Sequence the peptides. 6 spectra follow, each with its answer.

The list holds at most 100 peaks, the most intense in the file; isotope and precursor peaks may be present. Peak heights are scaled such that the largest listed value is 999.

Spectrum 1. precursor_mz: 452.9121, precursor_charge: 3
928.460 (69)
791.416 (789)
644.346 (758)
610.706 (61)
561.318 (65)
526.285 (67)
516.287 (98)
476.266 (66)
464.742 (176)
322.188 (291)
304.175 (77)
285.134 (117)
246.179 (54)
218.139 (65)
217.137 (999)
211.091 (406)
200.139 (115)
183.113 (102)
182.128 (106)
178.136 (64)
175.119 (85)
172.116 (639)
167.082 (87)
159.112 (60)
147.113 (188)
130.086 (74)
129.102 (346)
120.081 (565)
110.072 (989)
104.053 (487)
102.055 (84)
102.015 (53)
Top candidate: MIALHFGAGNIGR
Estimated probability: 0.90
Other possibilities: n/a
Interpreted peaks:
m/z 217.137: a2
m/z 110.072: immonium H
m/z 791.416: y8
m/z 644.346: y7
m/z 120.081: immonium F
m/z 104.053: immonium M
m/z 322.188: int ALH
m/z 464.742: y9(2+)
m/z 285.134: int HF
m/z 516.287: y5
m/z 175.119: y1
m/z 928.460: y9
m/z 218.139: a2 M+1

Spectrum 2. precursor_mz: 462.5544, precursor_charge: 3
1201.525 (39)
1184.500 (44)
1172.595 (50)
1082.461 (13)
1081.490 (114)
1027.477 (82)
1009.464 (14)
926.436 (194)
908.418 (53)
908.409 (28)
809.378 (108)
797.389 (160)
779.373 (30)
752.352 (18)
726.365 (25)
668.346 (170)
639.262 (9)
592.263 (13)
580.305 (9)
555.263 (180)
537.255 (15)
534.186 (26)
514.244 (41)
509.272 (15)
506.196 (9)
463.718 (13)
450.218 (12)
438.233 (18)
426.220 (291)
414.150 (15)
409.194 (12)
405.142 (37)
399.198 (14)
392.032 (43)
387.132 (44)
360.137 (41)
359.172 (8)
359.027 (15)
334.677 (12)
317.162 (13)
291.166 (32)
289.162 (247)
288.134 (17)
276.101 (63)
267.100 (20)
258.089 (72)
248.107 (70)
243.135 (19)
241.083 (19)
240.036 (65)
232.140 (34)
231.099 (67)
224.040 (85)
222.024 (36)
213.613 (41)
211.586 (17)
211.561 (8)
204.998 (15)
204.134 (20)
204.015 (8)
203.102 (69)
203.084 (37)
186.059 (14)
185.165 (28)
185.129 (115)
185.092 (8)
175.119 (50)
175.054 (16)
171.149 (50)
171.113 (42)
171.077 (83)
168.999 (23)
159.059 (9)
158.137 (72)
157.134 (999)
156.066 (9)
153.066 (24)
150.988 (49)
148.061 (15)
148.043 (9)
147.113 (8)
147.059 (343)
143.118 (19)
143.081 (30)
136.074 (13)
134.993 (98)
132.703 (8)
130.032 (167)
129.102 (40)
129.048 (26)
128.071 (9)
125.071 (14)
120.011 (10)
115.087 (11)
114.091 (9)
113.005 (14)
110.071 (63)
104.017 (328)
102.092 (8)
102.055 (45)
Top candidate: AIC[+71.0371]TEELEHGGR
Estimated probability: 0.90
Other possibilities: n/a
Interpreted peaks:
m/z 157.134: a2
m/z 426.220: y4
m/z 289.162: y3
m/z 926.436: y8
m/z 555.263: y5
m/z 668.346: y6
m/z 797.389: y7
m/z 185.129: b2
m/z 1027.477: y9
m/z 258.089: int C[+71.0371]T-18
m/z 158.137: a2 M+1
m/z 248.107: int C[+71.0371]T-28
m/z 203.102: int TE-28
m/z 231.099: int TE
m/z 110.071: immonium H
m/z 276.101: int C[+71.0371]T
m/z 908.418: y8-18
m/z 175.119: y1
m/z 102.055: immonium E
m/z 387.132: int C[+71.0371]TE-18
m/z 1184.500: y10-17
m/z 514.244: y9(2+)
m/z 213.613: y4(2+)
m/z 360.137: int TEE
m/z 1201.525: y10
m/z 405.142: int C[+71.0371]TE
m/z 232.140: y2
m/z 779.373: y7-18
m/z 534.186: int C[+71.0371]TEE
m/z 243.135: int EL
m/z 537.255: y5-18
m/z 399.198: y7(2+)
m/z 1009.464: y9-18
m/z 592.263: y10-18(2+)
m/z 409.194: y4-17
m/z 334.677: y6(2+)
m/z 359.172: b3

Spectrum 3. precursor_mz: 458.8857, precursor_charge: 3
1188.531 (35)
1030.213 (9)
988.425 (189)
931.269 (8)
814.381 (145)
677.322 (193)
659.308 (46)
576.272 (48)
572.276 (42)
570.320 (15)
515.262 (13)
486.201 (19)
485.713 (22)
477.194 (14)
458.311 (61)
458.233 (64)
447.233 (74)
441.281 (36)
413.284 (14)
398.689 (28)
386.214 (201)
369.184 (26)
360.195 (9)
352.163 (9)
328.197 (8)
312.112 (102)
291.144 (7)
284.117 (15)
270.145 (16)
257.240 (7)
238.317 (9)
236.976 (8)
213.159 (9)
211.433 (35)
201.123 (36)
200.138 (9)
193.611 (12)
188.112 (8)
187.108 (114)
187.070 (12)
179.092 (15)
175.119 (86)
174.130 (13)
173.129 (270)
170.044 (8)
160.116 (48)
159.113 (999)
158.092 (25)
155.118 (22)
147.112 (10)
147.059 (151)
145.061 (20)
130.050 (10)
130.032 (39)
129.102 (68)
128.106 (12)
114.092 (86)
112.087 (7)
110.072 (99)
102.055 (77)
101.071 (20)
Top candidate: SVTVC[+71.0371]HTESGQR
Estimated probability: 0.90
Other possibilities: n/a
Interpreted peaks:
m/z 159.113: a2
m/z 173.129: int VT-28
m/z 677.322: y6
m/z 988.425: y8
m/z 814.381: y7
m/z 187.108: b2
m/z 312.112: int C[+71.0371]H
m/z 110.072: immonium H
m/z 175.119: y1
m/z 102.055: immonium E
m/z 447.233: y4
m/z 160.116: a2 M+1
m/z 576.272: y5
m/z 659.308: y6-18
m/z 201.123: int VT
m/z 1188.531: y10
m/z 398.689: y7-18(2+)
m/z 158.092: y1-17
m/z 485.713: y8-18(2+)
m/z 145.061: int SG
m/z 101.071: immonium Q
m/z 486.201: y8-17(2+)
m/z 270.145: b3-18
m/z 284.117: int C[+71.0371]H-28
m/z 174.130: int VT-28 M+1
m/z 360.195: y3
m/z 188.112: b2 M+1
m/z 112.087: immonium R-17

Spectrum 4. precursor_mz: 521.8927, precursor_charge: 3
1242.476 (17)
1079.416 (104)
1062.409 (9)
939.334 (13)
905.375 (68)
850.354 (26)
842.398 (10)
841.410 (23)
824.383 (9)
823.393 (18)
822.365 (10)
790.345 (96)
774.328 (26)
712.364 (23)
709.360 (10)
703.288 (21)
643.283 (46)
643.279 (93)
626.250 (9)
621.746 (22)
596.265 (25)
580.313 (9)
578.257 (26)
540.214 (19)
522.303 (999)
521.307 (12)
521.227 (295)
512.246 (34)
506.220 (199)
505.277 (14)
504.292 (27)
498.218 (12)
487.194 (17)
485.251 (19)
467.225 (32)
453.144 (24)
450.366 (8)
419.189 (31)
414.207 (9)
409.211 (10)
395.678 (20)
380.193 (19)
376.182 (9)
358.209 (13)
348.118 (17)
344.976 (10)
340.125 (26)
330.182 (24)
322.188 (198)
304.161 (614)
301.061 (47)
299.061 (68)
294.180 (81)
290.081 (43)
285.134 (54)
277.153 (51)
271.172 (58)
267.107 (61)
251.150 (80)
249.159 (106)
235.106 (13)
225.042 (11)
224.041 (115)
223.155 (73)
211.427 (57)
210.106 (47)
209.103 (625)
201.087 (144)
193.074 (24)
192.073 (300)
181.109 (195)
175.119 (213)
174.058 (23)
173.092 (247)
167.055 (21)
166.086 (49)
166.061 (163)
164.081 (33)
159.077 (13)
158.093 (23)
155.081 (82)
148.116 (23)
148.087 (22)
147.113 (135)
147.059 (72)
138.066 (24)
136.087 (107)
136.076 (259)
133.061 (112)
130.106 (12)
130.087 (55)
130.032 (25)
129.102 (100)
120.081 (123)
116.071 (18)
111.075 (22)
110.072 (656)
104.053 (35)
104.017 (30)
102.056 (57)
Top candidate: AHLYC[+71.0371]DFHSDER
Estimated probability: 0.90
Other possibilities: n/a
Interpreted peaks:
m/z 110.072: immonium H
m/z 209.103: b2
m/z 304.161: y2
m/z 136.076: immonium Y
m/z 175.119: y1
m/z 506.220: y4
m/z 322.188: b3
m/z 181.109: a2
m/z 120.081: immonium F
m/z 249.159: int LY-28
m/z 1079.416: y8
m/z 790.345: y6
m/z 643.279: y5
m/z 251.150: int HL
m/z 223.155: int HL-28
m/z 905.375: y7
m/z 102.056: immonium E
m/z 285.134: int FH
m/z 277.153: int LY
m/z 210.106: b2 M+1
m/z 290.081: int C[+71.0371]D
m/z 419.189: y3
m/z 774.328: b6
m/z 340.125: int HSD
m/z 453.144: int YC[+71.0371]D
m/z 158.093: y1-17
m/z 621.746: y9(2+)
m/z 111.075: immonium H M+1
m/z 395.678: y6(2+)
m/z 485.251: b4
m/z 540.214: y8(2+)
m/z 1242.476: y9
m/z 487.194: int DFHS
m/z 498.218: y11(3+)
m/z 626.250: y5-17

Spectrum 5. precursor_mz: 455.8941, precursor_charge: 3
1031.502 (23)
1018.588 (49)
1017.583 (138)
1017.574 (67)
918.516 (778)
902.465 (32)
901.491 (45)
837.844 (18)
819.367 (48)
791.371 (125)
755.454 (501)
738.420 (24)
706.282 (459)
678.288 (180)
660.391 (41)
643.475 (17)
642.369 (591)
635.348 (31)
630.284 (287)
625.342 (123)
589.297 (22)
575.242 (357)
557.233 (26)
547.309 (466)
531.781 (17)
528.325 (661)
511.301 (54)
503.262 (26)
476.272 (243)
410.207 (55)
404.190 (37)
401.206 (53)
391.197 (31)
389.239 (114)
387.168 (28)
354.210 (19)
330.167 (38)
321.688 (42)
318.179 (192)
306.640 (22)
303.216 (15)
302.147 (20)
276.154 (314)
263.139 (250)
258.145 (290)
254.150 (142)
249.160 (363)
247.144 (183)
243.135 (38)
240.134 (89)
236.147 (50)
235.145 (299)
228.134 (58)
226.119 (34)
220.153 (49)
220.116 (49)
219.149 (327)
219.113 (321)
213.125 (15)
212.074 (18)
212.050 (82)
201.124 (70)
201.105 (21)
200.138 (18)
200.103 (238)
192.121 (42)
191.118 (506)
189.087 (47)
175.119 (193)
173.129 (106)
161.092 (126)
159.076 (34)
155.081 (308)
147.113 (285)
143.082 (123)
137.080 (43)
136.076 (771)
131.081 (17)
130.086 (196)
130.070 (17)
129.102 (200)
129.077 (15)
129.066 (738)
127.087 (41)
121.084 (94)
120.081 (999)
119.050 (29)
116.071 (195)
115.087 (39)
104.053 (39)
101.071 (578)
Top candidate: STDRDMIASLEK
Estimated probability: 0.99
Other possibilities: n/a
Interpreted peaks:
m/z 547.309: y5
m/z 706.282: b6
m/z 575.242: b5
m/z 276.154: y2
m/z 258.145: y2-18
m/z 147.113: y1
m/z 476.272: y4
m/z 129.102: y1-18
m/z 130.086: y1-17
m/z 678.288: a6
m/z 161.092: a2
m/z 791.371: a7
m/z 389.239: y3
m/z 401.206: int ASLE
m/z 819.367: b7
m/z 189.087: b2
m/z 660.391: y6
m/z 104.053: immonium M
m/z 330.167: int SLE
m/z 557.233: b5-18
m/z 589.297: y10(2+)
m/z 531.781: y9(2+)

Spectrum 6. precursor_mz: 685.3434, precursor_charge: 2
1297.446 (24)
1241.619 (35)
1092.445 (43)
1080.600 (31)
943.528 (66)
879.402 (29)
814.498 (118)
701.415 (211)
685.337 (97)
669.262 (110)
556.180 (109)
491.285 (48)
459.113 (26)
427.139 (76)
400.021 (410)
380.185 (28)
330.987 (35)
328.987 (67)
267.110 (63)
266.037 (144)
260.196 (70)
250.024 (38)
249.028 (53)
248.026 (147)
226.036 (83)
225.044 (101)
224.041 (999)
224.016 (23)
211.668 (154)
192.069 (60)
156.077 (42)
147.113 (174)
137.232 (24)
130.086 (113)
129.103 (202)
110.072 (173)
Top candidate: C[+71.0371]DHELPISGSIK
Estimated probability: 0.90
Other possibilities: n/a
Interpreted peaks:
m/z 701.415: y7
m/z 129.103: y1-18
m/z 147.113: y1
m/z 110.072: immonium H
m/z 814.498: y8
m/z 130.086: y1-17
m/z 669.262: b5
m/z 556.180: b4
m/z 685.337: precursor(2+)
m/z 427.139: b3
m/z 260.196: y2
m/z 491.285: y5
m/z 1080.600: y10
m/z 879.402: b7

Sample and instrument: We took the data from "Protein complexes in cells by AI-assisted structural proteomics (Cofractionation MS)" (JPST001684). Taxonomy: Bacillus subtilis subsp. subtilis str. 168. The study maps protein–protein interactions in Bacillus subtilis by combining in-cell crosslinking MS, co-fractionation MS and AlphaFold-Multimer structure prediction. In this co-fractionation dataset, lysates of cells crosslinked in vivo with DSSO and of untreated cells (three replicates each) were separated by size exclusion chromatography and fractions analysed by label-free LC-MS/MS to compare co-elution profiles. Proteins were cut into peptides with trypsin. The peptides were measured on Q Exactive.